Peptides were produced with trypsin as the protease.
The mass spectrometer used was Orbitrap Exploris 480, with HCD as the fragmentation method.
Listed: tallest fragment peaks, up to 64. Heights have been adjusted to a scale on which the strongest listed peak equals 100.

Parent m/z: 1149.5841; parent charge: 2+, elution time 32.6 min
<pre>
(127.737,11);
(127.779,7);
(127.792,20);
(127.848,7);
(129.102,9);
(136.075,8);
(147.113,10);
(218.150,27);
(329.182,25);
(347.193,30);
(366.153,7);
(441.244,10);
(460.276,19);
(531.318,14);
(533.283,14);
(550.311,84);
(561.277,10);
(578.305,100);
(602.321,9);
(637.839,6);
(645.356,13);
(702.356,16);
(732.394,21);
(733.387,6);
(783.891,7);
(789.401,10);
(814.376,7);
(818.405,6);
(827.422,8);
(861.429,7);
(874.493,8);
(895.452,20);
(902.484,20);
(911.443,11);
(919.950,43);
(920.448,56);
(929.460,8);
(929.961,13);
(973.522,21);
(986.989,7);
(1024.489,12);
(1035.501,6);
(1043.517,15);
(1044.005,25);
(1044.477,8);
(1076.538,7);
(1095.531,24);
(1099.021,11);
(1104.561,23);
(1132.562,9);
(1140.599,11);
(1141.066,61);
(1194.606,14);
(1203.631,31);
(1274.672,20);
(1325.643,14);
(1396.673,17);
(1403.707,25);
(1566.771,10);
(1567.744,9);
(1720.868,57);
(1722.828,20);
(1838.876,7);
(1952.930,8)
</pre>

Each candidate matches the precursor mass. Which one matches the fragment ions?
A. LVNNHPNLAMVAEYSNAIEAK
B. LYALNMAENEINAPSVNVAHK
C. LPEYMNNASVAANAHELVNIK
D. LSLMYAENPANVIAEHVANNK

Chosen: A (LVNNHPNLAMVAEYSNAIEAK).

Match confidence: high
Assignments: {"129.102": "y1-H2O", "136.075": "immonium Y", "147.113": "y1", "218.150": "y2", "329.182": "y3-H2O", "347.193": "y3", "366.153": "internal NNH", "441.244": "b4", "460.276": "y4", "531.318": "y5", "550.311": "a5", "561.277": "b5-NH3", "578.305": "b5", "602.321": "b11^2", "637.839": "b12^2", "645.356": "y6", "702.356": "b13^2", "732.394": "y7", "783.891": "b14^2", "789.401": "b7", "818.405": "b15-H2O^2", "874.493": "a8", "895.452": "y8", "902.484": "b8", "911.443": "b17-NH3^2", "919.950": "b17^2", "920.448": "y17-H2O^2", "929.460": "y17^2", "929.961": "y17^2 13C", "973.522": "b9", "1024.489": "y9", "1043.517": "y19^2", "1076.538": "b20^2", "1095.531": "y10", "1104.561": "b10", "1141.066": "precursor-NH3^2", "1194.606": "y11", "1203.631": "b11", "1274.672": "b12", "1325.643": "y12", "1396.673": "y13", "1403.707": "b13", "1566.771": "b14", "1720.868": "y16", "1838.876": "b17"}